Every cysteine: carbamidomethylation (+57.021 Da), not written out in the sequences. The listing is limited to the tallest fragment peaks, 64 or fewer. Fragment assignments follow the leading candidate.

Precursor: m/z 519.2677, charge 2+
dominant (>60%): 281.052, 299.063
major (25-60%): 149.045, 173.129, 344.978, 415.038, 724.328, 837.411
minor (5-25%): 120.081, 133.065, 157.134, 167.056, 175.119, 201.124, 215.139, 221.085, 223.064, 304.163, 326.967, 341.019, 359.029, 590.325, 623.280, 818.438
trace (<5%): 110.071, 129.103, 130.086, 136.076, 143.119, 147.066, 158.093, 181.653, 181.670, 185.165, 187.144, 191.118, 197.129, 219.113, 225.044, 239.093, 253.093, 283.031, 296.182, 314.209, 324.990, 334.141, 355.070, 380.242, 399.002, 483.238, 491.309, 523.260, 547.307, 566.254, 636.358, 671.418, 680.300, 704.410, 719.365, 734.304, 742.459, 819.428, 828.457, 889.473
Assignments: 175.119 is y1 +R, 304.163 is y2 +E, 566.254 is y4 +FD, 623.280 is y5 +G, 724.328 is y6 +T, 837.411 is y7 +I, 201.124 is b2 +SL, 314.209 is b3 +I, 158.093 is y1-17, 173.129 is a2, 120.081 is immonium F
Sequence: SLITGFDER - very high
Molecular formula: C45H72N12O16
Calculated mass: 1036.5189 Da
Matched intensity: 32%
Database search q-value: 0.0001
Observed mass: 1036.521 Da

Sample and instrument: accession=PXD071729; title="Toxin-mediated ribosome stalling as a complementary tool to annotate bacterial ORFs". Sampled organism(s): Mycobacterium tuberculosis H37Rv. Enzymatic digestion was performed using trypsin. Instrument: Orbitrap Eclipse.